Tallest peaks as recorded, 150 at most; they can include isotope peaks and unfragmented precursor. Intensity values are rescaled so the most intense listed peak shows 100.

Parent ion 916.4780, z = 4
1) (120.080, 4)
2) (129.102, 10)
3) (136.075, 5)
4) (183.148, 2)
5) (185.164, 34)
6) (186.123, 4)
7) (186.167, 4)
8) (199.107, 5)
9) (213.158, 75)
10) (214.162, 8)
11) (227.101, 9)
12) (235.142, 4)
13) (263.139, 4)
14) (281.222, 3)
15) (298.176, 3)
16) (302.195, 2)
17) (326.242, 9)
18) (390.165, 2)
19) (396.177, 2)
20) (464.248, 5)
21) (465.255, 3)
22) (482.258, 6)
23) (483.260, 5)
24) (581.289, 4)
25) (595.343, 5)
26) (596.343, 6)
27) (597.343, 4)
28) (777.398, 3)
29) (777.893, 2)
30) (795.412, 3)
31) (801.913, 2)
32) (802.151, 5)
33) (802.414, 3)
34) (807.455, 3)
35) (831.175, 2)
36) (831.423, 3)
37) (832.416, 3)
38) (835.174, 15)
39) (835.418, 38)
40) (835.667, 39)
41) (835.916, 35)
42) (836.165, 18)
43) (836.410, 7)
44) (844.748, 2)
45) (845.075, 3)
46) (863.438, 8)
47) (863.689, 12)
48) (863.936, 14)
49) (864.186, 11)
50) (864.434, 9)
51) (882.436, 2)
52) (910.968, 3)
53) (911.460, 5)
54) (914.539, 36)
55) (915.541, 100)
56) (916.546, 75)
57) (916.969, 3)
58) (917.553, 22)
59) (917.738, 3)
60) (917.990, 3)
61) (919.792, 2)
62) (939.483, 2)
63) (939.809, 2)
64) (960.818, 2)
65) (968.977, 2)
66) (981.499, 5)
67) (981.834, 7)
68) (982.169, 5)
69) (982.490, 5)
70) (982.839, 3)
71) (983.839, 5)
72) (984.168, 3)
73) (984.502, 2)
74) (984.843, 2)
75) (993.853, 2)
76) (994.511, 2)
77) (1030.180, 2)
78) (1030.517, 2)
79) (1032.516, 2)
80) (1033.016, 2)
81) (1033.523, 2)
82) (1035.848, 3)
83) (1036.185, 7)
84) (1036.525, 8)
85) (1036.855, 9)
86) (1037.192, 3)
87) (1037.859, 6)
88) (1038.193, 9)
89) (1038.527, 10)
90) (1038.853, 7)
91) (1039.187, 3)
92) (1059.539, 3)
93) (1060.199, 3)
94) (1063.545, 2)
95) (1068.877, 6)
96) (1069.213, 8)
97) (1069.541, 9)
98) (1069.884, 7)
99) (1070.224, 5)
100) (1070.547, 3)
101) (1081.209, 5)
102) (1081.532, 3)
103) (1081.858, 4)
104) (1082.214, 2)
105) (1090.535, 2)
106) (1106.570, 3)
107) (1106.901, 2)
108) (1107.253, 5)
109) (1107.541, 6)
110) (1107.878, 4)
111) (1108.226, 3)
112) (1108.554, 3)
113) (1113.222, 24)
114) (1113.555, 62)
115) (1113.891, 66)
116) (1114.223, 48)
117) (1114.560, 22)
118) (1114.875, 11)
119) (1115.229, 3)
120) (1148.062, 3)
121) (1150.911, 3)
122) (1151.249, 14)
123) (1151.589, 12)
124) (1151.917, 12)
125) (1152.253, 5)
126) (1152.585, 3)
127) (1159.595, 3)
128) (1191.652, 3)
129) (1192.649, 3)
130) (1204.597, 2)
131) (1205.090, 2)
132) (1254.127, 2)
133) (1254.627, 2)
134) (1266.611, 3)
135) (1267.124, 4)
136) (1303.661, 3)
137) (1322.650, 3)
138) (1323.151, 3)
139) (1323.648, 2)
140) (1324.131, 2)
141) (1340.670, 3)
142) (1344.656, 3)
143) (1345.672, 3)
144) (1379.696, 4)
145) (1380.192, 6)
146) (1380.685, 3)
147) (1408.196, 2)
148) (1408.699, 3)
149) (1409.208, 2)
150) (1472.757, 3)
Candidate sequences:
  VLLPEYGGTKVVLDDKDYFLFRDGDILGKYVD (confidence 60%)
Measured neutral mass: 3661.883 Da
Assigned peaks: y3 = 396.18, y5 = 581.29, y7 = 807.46, y15++ = 910.97, y17++ = 1032.52, y29+++ = 1113.22, y30+++ = 1150.91, y30++++ = 863.44, b2 = 213.16, b3 = 326.24, y12-H2O = 1379.70, a2 = 185.16, int(PEY) = 390.17, imm. F = 120.08, imm. Y = 136.08, a2 iso1 = 186.17, b2 iso1 = 214.16, y30++++ iso1 = 863.69, y30++++ iso2 = 863.94, y30++++ iso3 = 864.19, y17++ iso1 = 1033.02, y17++ iso2 = 1033.52, y29+++ iso1 = 1113.56, y29+++ iso2 = 1113.89, y29+++ iso3 = 1114.22

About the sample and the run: Origin (species): Homo sapiens. The sample: extract: whole proteome; method: triplex SILAC (light/medium/heavy), basic reversed-phase fractionation, Q Exactive; silac mix: light lenalidomide 1 uM, medium lenalidomide 10 uM, heavy DMSO; fraction: 22. These are HCD spectra.